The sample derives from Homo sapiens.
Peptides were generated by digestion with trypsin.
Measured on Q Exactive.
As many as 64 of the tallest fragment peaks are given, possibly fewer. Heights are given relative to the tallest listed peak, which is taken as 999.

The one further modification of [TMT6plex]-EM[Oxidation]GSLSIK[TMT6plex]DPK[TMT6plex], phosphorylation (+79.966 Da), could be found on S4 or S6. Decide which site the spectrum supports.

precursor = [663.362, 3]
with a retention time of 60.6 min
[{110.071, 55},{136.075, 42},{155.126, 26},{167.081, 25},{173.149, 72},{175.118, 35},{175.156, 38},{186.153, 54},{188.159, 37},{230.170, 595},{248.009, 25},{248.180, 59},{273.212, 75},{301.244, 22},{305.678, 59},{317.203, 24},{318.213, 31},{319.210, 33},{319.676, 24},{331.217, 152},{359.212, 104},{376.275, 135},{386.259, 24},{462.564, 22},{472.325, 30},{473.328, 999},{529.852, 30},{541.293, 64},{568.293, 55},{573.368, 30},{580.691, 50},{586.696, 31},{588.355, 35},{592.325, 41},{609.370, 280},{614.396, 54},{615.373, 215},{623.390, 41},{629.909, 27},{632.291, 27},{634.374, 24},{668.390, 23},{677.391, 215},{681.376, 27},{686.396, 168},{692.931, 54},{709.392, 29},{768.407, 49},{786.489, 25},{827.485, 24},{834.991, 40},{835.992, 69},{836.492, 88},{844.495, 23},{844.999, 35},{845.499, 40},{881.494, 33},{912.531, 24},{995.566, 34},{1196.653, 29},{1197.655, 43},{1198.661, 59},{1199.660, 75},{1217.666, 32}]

The site is S4: [TMT6plex]-EM[Oxidation]GS[Phospho]LSIK[TMT6plex]DPK[TMT6plex]. What is seen for y6++ at 573.368 and y7++ at 629.909 fits S4 and does not fit S6.

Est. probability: 98%
Interpreted peaks:
ion	m/z
intact tag	230.17
a1	331.22
b1	359.21
y1	376.28
y2	473.33
y5++	529.85
y6++	573.37
y3	588.36
y7++	629.91
b4-H3PO4	632.29
y9-H3PO4++	692.93
b9-H3PO4++	709.39